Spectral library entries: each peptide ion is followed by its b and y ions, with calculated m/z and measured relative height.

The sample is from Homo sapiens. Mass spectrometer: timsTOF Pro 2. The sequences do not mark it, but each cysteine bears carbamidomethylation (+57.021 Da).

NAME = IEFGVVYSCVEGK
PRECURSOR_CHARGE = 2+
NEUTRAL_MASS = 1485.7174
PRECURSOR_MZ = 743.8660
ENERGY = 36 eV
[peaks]
m/z 243.134 (I 415) [b2]
m/z 333.177 (I 399) [y3]
m/z 447.224 (I 458) [b4]
m/z 546.292 (I 439) [b5]
m/z 592.276 (I 213) [y5]
m/z 645.361 (I 95) [b6]
m/z 679.308 (I 486) [y6]
m/z 808.424 (I 407) [b7]
m/z 842.371 (I 1000) [y7]
m/z 941.440 (I 700) [y8]
m/z 1040.508 (I 170) [y9]
m/z 1097.530 (I 490) [y10]
m/z 1154.555 (I 332) [b10]
m/z 1244.598 (I 553) [y11]
m/z 1283.598 (I 150) [b11]
m/z 1373.641 (I 221) [y12]

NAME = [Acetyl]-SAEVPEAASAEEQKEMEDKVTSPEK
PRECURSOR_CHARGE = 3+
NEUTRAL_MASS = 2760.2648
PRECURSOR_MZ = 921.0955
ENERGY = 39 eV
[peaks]
m/z 330.130 (I 1000) [b3]
m/z 429.198 (I 938) [b4]
m/z 561.288 (I 570) [y5]
m/z 646.806 (I 403) [y11++]
m/z 788.451 (I 225) [y7]
m/z 939.443 (I 434) [y16++]
m/z 982.959 (I 388) [y17++]
m/z 1032.521 (I 349) [y9]
m/z 1118.518 (I 178) [y20++]
m/z 1167.044 (I 892) [y21++]
m/z 1216.578 (I 368) [y22++]
m/z 1292.604 (I 256) [y11]
m/z 1308.087 (I 368) [b24++]
m/z 1316.618 (I 434) [y24++]

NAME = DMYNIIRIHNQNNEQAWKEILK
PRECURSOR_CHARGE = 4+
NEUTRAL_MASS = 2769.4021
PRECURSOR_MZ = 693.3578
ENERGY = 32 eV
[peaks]
m/z 247.075 (I 899) [b2]
m/z 524.181 (I 924) [b4]
m/z 578.800 (I 792) [b9++]
m/z 629.843 (I 1000) [y10++]
m/z 630.419 (I 145) [y5]
m/z 635.822 (I 717) [b10++]
m/z 637.265 (I 623) [b5]
m/z 686.865 (I 358) [y11++]
m/z 750.349 (I 553) [b6]
m/z 807.915 (I 817) [y13++]
m/z 816.498 (I 497) [y6]
m/z 878.415 (I 610) [b14++]
m/z 887.535 (I 616) [y7]
m/z 906.450 (I 340) [b7]
m/z 942.445 (I 749) [b15++]
m/z 977.963 (I 283) [b16++]
m/z 1015.594 (I 176) [y8]
m/z 1019.534 (I 358) [b8]
m/z 1071.003 (I 591) [b17++]

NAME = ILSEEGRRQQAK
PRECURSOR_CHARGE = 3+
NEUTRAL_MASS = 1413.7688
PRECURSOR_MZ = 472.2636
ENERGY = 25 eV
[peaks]
m/z 314.207 (I 417) [b3]
m/z 422.249 (I 565) [y7++]
m/z 551.292 (I 626) [y9++]
m/z 594.808 (I 982) [y10++]
m/z 634.839 (I 561) [b11++]
m/z 651.350 (I 1000) [y11++]